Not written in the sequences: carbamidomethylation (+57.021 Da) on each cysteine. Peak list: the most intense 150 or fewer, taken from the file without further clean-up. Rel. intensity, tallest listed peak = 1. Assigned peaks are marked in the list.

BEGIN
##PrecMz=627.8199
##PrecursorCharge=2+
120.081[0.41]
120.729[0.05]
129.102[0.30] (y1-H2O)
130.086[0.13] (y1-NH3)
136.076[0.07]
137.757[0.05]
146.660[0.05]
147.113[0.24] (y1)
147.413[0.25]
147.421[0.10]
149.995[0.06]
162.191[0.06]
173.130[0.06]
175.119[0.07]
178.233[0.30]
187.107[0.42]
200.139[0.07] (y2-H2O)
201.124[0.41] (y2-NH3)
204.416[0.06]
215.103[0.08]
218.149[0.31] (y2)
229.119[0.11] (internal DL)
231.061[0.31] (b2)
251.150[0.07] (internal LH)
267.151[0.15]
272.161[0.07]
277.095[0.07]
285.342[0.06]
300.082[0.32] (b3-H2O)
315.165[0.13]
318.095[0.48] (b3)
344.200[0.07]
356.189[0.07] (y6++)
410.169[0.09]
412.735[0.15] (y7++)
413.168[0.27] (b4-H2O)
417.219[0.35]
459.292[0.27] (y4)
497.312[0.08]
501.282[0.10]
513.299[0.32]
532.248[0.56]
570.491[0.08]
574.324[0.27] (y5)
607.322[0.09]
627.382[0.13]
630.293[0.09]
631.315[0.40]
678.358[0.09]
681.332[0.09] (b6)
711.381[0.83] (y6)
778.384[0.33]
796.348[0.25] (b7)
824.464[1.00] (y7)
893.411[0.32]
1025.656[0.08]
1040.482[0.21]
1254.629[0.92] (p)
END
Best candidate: DDSILHDLQAK
Match probability: 99%
Modified residues: none | Formula: C53H87N15O20 | Calculated mass: 1253.6252 Da | Matched intensity: 54% | Bonds covered: 8 of 10 | Protein's organism: Trichoplusia ni | Cleavage: one end was not made by the enzyme | Residues whose order the peaks leave open: L8-Q9

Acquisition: The study covers Spodoptera frugiperda and Trichoplusia ni. Sample details: strain: High Five; material: cells; extract: tryptic peptides, high pH reversed-phase prefractionated; method: MaxQuant Andromeda peak list, HCD FTMS. Cleaved with trypsin. Fragment m/z values are singly charged equivalents where a charge could be assigned, and as recorded otherwise.